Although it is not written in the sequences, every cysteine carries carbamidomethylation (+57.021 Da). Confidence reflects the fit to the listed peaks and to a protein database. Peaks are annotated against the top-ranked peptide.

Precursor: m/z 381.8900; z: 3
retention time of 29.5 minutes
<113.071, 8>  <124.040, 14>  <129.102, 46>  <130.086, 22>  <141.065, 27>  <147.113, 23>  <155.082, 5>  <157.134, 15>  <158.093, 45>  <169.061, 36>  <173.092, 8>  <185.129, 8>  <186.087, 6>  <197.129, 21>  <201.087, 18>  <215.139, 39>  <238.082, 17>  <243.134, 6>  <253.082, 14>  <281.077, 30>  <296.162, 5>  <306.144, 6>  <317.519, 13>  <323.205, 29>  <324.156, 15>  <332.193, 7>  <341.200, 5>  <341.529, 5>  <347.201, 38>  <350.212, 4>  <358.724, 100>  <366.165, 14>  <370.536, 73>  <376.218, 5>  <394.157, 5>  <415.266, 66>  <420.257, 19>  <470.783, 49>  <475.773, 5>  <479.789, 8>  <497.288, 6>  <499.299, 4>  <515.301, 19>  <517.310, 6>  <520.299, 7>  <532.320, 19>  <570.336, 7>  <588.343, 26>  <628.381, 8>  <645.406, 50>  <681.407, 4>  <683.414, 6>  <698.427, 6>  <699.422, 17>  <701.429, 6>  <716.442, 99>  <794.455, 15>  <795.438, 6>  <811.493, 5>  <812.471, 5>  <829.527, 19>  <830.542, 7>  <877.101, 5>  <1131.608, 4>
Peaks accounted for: 129.10 is y(1)-H2O | 130.09 is y(1)-NH3 | 147.11 is y(1) | 157.13 is IA-CO internal | 158.09 is a(2) | 169.06 is b(2)-NH3 | 173.09 is AE-CO internal | 185.13 is IA internal | 186.09 is b(2) | 201.09 is AE internal | 215.14 is EI-CO internal | 243.13 is EI internal | 323.21 is y(5)(2+) | 350.21 is y(6)-NH3(2+) | 358.72 is y(6)(2+) | 376.22 is y(3) | 415.27 is y(7)(2+) | 470.78 is y(8)-H2O(2+) | 479.79 is y(8)(2+) | 499.30 is LRTQ internal | 515.30 is y(9)(2+) | 532.32 is y(4) | 628.38 is y(5)-NH3 | 645.41 is y(5) | 698.43 is y(6)-H2O | 699.42 is y(6)-NH3 | 716.44 is y(6) | 829.53 is y(7)
Best hit: NAEIALRTQK
Chance of being right: 0.90
Next best: none close
Theoretical neutral mass: 1142.6408 Da
Precursor mass error: +6.5 ppm
Bonds covered: 8 of 9
Source protein: Nucleoporin p58/p45 (NUP58, Q9BVL2)
Protein positions: 321-330
Protein's organism: Homo sapiens
Precursor neutral mass: 1142.648 Da
Residues whose order the peaks leave open: T8-Q9

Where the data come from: Taxon: Homo sapiens. Digest: trypsin. Fragmentation was carried out by HCD.